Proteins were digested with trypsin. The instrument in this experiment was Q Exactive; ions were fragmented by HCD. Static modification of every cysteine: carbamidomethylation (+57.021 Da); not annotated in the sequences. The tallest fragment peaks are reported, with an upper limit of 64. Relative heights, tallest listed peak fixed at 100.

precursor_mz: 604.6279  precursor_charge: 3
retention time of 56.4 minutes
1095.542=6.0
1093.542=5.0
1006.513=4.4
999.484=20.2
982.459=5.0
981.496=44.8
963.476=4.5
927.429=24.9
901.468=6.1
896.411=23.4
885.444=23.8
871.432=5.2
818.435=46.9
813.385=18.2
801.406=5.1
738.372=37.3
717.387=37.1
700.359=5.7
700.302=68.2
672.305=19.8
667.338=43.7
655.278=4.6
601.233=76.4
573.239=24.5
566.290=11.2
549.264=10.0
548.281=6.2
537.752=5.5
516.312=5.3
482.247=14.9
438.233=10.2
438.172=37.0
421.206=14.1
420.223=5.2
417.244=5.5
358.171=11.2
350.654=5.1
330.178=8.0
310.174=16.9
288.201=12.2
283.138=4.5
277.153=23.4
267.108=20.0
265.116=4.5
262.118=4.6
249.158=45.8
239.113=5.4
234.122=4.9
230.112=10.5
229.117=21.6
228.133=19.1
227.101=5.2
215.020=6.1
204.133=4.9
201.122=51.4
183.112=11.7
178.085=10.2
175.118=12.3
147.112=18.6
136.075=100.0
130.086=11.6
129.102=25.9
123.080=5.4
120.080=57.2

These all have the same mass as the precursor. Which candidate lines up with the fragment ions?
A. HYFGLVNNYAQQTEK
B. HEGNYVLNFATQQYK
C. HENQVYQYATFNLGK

Answer: B (HEGNYVLNFATQQYK).

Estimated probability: 0.99
Peak identities: 136.08: Imm-Y | 601.23: b5 | 700.30: b6 | 120.08: Imm-F | 667.34: y5 | 738.37: y6 | 438.17: b4 | 129.10: y1-H2O | 927.43: b8 | 573.24: a5 | 885.44: y7 | 999.48: y8 | 267.11: b2 | 672.31: a6 | 228.13: internal-LN | 147.11: y1 | 813.39: b7 | 310.17: y2 | 421.21: y3-NH3 | 130.09: y1-NH3 | 566.29: y4 | 358.17: internal-TQQ | 230.11: internal-TQ | 438.23: y3 | 549.26: y4-NH3 | 548.28: y4-H2O | 1095.54: y9-NH3 | 537.75: b9²⁺ | 239.11: a2 | 420.22: y3-H2O | 350.65: b6²⁺ | 982.46: y8-NH3 | 234.12: internal-NF-CO | 262.12: internal-NF
Likely interfering peptide: DLYTNSVELR [z=2] - 175.12: y1 | 229.12: b2 | 288.20: y2 | 417.24: y3 | 516.31: y4 | 717.39: y6 | 818.44: y7 | 981.50: y8